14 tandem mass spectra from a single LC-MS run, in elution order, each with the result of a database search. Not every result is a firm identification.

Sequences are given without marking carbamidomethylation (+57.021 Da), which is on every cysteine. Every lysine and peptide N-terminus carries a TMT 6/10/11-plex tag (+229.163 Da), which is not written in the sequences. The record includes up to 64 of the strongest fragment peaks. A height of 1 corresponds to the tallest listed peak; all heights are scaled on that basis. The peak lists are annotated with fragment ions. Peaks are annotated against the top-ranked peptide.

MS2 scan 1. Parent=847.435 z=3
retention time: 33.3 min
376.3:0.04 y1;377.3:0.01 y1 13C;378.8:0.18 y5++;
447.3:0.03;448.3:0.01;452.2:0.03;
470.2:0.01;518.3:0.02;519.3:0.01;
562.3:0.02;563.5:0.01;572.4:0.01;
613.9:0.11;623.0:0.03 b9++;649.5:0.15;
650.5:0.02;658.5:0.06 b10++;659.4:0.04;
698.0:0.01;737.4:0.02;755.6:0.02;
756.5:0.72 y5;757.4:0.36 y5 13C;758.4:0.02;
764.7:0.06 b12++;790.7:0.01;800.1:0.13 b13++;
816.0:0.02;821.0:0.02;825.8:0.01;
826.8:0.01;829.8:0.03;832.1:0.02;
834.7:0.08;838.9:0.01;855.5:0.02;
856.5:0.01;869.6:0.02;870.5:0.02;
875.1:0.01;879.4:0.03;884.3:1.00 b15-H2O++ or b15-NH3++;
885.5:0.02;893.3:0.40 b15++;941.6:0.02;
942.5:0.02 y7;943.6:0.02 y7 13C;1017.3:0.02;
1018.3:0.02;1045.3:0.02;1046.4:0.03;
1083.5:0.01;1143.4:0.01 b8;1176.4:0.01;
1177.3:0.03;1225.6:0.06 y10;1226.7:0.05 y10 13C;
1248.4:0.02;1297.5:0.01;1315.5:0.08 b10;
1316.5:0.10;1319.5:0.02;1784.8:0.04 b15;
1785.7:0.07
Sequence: DHTDQTSETAPDASVPPSVK, probability 99%
Molecular formula: C102[13C]8H176N26[15N]2O40 | Calculated monoisotopic mass: 2539.2808 Da | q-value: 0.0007 | Organism: Homo sapiens

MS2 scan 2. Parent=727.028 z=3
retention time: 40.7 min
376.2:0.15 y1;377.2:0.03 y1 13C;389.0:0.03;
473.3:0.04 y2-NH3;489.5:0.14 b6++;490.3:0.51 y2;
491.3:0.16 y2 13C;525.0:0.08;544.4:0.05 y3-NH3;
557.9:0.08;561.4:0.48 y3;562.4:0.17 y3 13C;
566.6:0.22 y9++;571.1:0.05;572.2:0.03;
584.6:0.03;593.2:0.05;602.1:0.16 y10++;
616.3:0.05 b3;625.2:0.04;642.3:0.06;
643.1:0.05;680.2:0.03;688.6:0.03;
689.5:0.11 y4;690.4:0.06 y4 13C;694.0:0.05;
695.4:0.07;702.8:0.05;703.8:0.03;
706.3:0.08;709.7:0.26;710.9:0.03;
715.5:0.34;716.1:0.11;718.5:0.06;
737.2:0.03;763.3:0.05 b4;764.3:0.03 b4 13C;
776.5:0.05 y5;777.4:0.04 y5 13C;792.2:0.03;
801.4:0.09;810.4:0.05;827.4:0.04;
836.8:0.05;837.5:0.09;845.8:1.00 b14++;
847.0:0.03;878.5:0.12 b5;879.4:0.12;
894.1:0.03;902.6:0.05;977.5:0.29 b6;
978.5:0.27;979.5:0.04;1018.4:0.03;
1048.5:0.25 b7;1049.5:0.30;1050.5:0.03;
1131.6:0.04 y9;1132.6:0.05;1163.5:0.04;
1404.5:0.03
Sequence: QEEFDVANN(-nh3)GSSQANK, probability 35% / QEEFDVAN(-nh3)NGSSQANK, probability 35% / something unlisted, probability 30%
Localization is not certain.

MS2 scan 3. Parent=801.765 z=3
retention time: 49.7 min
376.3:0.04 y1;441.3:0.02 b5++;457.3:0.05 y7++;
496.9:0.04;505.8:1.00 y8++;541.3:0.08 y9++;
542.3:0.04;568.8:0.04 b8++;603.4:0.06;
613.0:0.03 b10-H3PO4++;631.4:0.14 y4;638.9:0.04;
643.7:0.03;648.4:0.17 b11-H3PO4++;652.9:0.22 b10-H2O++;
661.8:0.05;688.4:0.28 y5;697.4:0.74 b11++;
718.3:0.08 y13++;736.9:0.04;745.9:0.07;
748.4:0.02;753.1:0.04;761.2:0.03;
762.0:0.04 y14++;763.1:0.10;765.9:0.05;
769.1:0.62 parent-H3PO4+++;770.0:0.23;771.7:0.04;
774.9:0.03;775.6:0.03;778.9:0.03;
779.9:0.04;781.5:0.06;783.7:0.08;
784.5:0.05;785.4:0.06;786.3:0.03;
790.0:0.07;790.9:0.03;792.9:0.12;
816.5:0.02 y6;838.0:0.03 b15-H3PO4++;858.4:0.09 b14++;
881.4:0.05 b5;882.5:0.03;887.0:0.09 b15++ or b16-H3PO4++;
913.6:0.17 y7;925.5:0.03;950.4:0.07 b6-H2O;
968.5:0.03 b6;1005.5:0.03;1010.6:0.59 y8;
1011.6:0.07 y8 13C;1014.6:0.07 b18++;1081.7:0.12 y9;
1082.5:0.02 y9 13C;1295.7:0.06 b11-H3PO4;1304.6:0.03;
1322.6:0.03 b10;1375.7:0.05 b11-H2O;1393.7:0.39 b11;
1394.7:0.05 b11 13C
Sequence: RS(ph)SLQSPASVAPPQGPGTK, probability 40% / RSS(ph)LQSPASVAPPQGPGTK, probability 35% / RSSLQS(ph)PASVAPPQGPGTK, probability 5% / something unlisted, probability 20%
Localization is not certain.

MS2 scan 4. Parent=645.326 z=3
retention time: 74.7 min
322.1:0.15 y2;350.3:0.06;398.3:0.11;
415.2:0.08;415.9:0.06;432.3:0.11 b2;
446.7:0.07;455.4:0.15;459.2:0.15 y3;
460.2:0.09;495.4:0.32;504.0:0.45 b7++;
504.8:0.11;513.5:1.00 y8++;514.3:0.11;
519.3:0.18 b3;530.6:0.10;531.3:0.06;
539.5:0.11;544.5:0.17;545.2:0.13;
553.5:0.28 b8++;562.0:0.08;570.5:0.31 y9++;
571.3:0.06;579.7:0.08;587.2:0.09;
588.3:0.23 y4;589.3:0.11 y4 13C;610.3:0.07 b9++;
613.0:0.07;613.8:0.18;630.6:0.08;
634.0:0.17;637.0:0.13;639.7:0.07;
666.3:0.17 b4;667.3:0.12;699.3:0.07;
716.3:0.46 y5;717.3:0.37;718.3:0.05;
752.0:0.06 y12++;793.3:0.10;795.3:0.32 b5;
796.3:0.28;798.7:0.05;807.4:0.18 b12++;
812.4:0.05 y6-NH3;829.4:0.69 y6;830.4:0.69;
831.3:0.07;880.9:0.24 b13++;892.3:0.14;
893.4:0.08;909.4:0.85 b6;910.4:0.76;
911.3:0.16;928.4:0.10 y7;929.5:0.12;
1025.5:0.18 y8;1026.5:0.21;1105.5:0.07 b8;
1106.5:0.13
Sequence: SDSFENPVLQQ(deam)HFR, probability 90% / SDSFENPVLQ(deam)QHFR, probability 5%
Localization is not certain.
Molecular formula: C83[13C]4H129N22[15N]O27 | Calculated monoisotopic mass: 1932.9533 Da | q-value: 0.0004 | Organism: Homo sapiens

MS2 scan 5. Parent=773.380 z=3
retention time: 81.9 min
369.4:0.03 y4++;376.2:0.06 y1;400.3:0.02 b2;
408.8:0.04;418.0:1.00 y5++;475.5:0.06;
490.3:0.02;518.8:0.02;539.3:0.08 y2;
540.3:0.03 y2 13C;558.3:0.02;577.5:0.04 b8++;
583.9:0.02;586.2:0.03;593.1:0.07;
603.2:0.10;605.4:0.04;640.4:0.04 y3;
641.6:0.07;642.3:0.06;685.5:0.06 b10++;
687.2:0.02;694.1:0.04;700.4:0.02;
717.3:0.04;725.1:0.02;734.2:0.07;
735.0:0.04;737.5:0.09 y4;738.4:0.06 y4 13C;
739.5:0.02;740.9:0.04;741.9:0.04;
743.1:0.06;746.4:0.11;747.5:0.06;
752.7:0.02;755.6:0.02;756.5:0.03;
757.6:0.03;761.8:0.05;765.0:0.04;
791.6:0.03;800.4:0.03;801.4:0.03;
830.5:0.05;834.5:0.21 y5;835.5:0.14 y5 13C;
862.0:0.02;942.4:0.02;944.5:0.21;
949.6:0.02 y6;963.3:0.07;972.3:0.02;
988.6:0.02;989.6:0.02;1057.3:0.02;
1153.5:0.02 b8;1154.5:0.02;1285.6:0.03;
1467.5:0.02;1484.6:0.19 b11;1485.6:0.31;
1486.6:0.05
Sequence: VATLNS(ph)EEESDPPTYK, probability 75% / VAT(ph)LNSEEESDPPTYK, probability 15%
Localization is not certain.
Organism: Homo sapiens

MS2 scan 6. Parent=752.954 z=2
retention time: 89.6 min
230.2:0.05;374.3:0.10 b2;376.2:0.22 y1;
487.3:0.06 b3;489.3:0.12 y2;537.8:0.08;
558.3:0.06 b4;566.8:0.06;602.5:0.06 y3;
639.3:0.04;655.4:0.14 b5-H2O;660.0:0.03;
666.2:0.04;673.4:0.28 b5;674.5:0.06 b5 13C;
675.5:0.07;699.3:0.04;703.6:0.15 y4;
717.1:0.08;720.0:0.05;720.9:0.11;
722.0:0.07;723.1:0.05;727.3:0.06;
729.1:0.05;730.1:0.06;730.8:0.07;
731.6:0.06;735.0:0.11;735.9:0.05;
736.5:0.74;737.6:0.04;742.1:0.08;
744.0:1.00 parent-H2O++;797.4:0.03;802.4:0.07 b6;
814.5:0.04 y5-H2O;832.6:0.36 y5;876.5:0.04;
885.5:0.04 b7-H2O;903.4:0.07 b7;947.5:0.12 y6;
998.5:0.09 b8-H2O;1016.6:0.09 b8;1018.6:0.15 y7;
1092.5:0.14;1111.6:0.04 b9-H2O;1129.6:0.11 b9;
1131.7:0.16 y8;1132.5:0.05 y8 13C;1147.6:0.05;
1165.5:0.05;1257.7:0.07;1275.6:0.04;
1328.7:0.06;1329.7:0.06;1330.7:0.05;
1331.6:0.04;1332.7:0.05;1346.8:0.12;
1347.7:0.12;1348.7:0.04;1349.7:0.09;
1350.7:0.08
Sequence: SGLADETLLK, probability 40% / SGLDAETLLK, probability 35% / something unlisted, probability 25%
The peaks leave doubt about the order of one residue pair.

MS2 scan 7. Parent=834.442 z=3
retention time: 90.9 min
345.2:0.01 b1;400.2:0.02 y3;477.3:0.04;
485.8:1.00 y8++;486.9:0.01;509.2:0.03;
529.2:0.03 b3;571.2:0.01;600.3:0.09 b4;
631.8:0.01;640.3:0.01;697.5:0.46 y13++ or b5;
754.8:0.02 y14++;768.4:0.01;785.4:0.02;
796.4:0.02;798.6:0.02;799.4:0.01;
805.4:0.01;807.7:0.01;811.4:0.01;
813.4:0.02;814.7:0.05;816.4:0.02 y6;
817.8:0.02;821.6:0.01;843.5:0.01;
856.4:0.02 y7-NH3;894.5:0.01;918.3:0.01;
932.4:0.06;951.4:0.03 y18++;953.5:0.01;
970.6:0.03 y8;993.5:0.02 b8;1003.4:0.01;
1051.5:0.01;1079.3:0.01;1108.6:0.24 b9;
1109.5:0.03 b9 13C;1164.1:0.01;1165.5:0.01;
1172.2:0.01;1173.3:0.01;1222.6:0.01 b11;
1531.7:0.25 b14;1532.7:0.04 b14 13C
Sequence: DALAPPQAN(deam)GGPPDPGFLRPQR, probability 95%
Molecular formula: C108[13C]4H174N31[15N]O33 | Calculated monoisotopic mass: 2500.3026 Da | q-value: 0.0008 | Organism: Homo sapiens

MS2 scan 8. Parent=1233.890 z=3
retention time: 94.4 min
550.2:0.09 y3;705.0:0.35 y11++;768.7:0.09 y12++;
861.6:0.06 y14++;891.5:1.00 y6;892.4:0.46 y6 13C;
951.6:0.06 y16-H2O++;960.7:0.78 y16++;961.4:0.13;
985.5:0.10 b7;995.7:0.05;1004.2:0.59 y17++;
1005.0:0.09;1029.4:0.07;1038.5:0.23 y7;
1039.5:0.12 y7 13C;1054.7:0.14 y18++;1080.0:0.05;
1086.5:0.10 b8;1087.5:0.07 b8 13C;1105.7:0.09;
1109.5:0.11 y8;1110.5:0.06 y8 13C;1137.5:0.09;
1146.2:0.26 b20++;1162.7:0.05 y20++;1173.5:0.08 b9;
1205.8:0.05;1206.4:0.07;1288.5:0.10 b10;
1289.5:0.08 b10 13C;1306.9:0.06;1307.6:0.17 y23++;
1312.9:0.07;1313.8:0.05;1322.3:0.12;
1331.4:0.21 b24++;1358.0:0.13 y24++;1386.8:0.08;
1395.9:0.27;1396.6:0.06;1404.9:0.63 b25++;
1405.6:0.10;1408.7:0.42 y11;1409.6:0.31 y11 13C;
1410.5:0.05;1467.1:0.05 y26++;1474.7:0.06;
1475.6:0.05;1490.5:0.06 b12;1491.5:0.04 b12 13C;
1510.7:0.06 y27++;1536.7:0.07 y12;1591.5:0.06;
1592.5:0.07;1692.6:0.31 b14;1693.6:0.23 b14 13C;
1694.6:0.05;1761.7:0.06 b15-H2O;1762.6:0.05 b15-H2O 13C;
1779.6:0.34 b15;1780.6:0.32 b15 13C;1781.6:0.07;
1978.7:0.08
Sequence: TDSFSSMTSDSDTTSPTGQQPSDAFPEDSSK with an M+1 precursor, probability 80% / TDSFSSMTSDSDTTSPTGQ(deam)QPSDAFPEDSSK, probability 5% / something unlisted, probability 15%
The extra dalton could be deamidation or an isotope peak.
Organism: Homo sapiens

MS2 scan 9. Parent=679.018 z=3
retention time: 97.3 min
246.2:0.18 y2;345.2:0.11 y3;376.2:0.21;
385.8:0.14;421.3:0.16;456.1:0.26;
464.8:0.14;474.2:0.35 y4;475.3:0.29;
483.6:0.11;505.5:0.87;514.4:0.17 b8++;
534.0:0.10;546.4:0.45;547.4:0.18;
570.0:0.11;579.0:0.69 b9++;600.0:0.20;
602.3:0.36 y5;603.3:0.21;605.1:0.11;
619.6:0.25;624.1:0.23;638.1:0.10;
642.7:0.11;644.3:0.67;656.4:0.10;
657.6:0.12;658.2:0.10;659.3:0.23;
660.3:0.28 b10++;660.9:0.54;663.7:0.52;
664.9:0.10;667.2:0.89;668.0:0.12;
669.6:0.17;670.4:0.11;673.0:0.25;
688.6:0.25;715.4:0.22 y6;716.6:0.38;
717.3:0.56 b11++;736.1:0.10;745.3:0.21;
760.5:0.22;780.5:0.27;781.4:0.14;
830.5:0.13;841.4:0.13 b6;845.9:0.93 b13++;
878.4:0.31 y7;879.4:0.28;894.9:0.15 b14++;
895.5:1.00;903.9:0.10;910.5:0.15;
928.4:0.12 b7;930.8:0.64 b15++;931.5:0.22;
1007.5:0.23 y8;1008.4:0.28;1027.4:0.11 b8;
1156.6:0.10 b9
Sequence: EPANEASVEYLQEVAR with an M+1 precursor, probability 99%
Molecular formula: C85[13C]4H141N22[15N]O31 | Calculated monoisotopic mass: 2033.0268 Da | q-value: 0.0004 | Organism: Homo sapiens

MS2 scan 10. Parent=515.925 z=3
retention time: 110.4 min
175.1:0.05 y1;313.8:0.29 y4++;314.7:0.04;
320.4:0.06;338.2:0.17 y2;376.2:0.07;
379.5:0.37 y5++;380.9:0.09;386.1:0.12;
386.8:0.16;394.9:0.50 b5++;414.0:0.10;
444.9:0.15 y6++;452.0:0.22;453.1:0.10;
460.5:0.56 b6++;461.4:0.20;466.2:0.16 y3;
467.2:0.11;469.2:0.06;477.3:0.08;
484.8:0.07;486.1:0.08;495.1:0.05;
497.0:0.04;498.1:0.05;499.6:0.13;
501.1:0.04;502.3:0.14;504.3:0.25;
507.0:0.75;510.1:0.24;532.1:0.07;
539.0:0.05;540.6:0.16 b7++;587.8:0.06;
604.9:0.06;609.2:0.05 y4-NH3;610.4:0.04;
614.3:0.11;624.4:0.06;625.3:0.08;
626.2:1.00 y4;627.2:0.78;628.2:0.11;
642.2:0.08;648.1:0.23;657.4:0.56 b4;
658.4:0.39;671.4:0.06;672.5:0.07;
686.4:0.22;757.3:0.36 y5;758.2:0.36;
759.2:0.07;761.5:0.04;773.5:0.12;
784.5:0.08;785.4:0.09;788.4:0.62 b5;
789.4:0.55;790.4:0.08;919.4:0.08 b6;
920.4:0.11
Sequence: LLSNMMCQYR with an M+1 precursor, probability 98%
Molecular formula: C62[13C]4H110N17[15N]O18S3 | Calculated monoisotopic mass: 1543.7512 Da | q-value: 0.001 | Organism: Homo sapiens

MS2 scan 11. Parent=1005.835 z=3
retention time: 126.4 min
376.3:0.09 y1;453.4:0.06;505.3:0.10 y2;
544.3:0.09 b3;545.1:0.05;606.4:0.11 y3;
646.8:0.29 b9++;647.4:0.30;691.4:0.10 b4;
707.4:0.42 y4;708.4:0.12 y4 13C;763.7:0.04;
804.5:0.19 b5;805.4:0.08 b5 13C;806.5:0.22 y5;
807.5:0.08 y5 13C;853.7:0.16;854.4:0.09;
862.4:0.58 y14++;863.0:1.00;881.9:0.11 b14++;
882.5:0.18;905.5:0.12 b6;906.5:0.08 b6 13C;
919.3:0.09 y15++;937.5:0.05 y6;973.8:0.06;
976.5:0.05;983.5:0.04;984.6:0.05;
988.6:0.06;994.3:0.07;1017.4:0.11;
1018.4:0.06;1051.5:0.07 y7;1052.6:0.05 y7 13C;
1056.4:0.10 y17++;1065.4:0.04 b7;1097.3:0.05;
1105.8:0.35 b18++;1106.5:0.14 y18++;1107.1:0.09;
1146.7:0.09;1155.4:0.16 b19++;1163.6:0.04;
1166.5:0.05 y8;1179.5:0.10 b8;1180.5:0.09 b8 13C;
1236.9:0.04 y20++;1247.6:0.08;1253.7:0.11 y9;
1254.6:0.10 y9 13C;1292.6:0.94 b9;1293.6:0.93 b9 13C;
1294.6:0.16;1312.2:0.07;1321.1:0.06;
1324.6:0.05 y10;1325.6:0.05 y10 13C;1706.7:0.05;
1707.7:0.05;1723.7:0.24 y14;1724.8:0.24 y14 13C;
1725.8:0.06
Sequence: NAEFLTCNIPTSNASN(deam)NMVTTEK, probability 55% / NAEFLTCNIPTSNASNN(deam)MVTTEK, probability 40%
Localization is not certain.
Organism: Homo sapiens

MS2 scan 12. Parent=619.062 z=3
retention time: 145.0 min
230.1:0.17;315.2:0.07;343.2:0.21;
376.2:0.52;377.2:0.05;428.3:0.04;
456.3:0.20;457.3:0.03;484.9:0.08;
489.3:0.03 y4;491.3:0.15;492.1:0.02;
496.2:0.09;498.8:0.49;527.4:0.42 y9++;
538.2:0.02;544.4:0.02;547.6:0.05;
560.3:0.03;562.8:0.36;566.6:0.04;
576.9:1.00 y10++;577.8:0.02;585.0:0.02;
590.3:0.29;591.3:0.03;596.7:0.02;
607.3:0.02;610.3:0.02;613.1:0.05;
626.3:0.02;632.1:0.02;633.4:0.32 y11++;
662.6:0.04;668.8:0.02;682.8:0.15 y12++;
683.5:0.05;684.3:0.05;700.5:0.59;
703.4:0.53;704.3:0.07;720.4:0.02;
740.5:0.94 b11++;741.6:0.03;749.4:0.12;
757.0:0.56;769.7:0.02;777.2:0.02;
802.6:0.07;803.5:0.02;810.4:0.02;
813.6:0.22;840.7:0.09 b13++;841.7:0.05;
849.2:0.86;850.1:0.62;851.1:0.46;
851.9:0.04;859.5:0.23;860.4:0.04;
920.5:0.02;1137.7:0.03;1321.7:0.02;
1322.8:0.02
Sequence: M(ox)LVIVVLPVRNSLR with an M+1 precursor, probability 75% / something unlisted, probability 25%

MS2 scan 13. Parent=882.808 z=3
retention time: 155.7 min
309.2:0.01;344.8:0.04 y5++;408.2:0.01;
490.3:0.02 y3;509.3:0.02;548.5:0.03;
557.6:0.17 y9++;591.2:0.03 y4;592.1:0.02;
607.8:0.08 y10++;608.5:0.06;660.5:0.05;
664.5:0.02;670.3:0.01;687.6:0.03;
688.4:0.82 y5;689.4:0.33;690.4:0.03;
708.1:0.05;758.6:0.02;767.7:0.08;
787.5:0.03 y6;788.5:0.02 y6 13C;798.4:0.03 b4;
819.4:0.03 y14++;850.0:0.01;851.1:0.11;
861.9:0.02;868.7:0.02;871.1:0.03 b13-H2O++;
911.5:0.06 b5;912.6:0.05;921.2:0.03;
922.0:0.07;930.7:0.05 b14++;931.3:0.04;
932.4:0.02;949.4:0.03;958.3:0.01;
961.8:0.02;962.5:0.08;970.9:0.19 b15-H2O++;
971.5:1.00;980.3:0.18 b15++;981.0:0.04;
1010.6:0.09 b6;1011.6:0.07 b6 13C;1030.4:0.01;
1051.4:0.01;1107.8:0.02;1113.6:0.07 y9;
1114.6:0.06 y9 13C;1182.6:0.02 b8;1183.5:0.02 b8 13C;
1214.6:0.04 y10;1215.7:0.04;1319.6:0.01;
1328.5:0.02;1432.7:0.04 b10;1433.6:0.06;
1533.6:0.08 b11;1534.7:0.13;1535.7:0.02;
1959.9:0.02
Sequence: YYELIVN(deam)GSYTPQTVPTGGK, probability 95%
Molecular formula: C116[13C]8H190N24[15N]2O37 | Calculated monoisotopic mass: 2645.3994 Da | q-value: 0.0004 | Organism: Homo sapiens

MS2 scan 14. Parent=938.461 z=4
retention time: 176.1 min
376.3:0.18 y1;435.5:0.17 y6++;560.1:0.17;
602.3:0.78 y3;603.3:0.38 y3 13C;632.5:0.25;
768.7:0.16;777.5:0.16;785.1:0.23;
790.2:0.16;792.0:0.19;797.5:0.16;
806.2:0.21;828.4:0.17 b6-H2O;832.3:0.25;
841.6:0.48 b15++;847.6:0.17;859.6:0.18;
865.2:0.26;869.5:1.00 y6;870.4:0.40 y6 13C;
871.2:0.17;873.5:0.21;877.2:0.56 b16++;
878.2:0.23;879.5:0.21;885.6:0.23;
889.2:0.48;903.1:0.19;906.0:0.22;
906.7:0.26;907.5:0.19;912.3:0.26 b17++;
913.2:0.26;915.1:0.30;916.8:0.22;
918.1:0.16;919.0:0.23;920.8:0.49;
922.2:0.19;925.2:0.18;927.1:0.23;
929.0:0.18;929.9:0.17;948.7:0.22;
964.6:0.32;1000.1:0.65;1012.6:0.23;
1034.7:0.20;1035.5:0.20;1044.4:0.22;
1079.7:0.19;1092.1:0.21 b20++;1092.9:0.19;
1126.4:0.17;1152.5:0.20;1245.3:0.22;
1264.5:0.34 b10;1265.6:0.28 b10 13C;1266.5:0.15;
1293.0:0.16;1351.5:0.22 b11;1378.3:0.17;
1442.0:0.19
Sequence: AM(ox)DDPASAFISDSGAAAAQCPMATAVQPGLPEK with an M+1 precursor, probability 30% / AM(ox)DDPASAFISDSGAAAAQCPMATAVQ(deam)PGLPEK, probability 15% / AM(ox)DDPASAFISDSGAAAAQ(deam)CPMATAVQPGLPEK, probability 10% / something unlisted, probability 45%
The extra dalton could be deamidation or an isotope peak.

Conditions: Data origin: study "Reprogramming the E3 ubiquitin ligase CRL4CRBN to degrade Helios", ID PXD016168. This sample is of Homo sapiens origin. The sample: run type: fraction series; strain: Jurkat; material: cells; health: T-cell acute lymphoblastic leukemia cell line; time: 4 hours; tmt channels: vehicle (DMSO) x3, ALV1 1 µM, ALV2 1 µM; fraction: 6. Peptides were generated by digestion with trypsin. Setup: Orbitrap Fusion Lumos, CID. Fragment m/z values are accurate only to about 0.5.